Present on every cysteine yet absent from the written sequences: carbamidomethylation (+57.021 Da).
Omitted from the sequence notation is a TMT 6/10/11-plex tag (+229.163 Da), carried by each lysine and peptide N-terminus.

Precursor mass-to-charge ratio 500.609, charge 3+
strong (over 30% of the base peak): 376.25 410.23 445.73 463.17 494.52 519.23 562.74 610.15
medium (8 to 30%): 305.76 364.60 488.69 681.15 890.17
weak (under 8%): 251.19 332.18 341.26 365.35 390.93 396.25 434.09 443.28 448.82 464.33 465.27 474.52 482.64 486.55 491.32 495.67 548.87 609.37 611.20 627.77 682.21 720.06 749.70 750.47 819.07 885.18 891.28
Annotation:
- y1, 376.25
- y2, 463.17
- y3, 610.15
- y3(2+), 305.76
- y4, 681.15
- y4(2+), 341.26
- b4, 720.06
- b5, 819.07
- b5(2+), 410.23
- b6, 890.17
- b6(2+), 445.73
- b7(2+), 519.23
- b8(2+), 562.74
- p-18(3+), 494.52
- y2 isotope, 464.33
- y3 isotope, 611.20
- y4 isotope, 682.21
- b6 isotope, 891.28
Top candidate: AVCCVAFSK 99%
Modified residues: only the fixed ones
Formula: C60[13C]8H112N14[15N]2O17S2
Monoisotopic mass: 1498.8042 Da
Matched intensity: 83%
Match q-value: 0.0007
From protein: Echinoderm microtubule-associated protein-like 2 (Eml2, Q7TNG5)
Species: Mus musculus

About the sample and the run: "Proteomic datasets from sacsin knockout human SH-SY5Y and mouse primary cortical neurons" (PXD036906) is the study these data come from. Organism(s): Mus musculus. The protein sample was treated with trypsin for digestion. The experiment used CID for fragmentation. Expect fragment mass errors of up to 0.5 m/z.